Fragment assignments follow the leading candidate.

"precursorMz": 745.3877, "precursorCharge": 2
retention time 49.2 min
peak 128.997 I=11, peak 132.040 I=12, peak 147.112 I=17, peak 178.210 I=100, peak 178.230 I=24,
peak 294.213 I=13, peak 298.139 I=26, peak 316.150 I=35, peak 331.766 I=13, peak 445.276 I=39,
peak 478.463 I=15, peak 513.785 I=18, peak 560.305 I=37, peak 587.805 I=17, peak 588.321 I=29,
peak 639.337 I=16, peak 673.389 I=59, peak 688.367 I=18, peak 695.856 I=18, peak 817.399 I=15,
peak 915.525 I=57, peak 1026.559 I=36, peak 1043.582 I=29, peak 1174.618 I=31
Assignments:
ion	m/z
y1 +K	147.112
y4 +AQV	445.276
y5 +D	560.305
y6 +L	673.389
y7 +K[GG]	915.525
y8 +Q	1043.582
y9 +M	1174.618
y11 2+ +SE	695.856
b3 +VSE	316.150
b6 +MQK[GG]	817.399
y8-NH3	1026.559
y8-NH3 2+	513.785
b3-H2O	298.139
Peptide: VSEMQK[GG]LDAQVK
Posterior probability: 99%
Runners-up: -
PTMs: a diglycine remnant of ubiquitin on K6
Calculated monoisotopic mass: 1488.7606 Da
Mass error: +0.1 ppm
Share of listed intensity explained: 61%
Backbone bonds with an ion: 8 of 11
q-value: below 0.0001
Protein match: Dolichyl-diphosphooligosaccharide--protein glycosyltransferase subunit 1 (RPN1, P04843)
Species: Homo sapiens
Measured neutral mass: 1488.761 Da

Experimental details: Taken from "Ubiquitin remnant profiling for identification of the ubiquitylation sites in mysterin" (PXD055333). The sample material stems from Homo sapiens. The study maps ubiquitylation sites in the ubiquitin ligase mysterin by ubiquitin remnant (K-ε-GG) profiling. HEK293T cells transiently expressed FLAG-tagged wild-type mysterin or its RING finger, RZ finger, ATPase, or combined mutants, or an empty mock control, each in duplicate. Recorded for this sample: strain: HEK293T; material: cells; genotype: mysterin ATPase mutant (K2426A/K2775A) overexpression; extract: K-ε-GG ubiquitin remnant peptide enrichment. Proteins were proteolysed with trypsin. The instrument was Orbitrap Fusion Lumos, and the fragmentation method was HCD.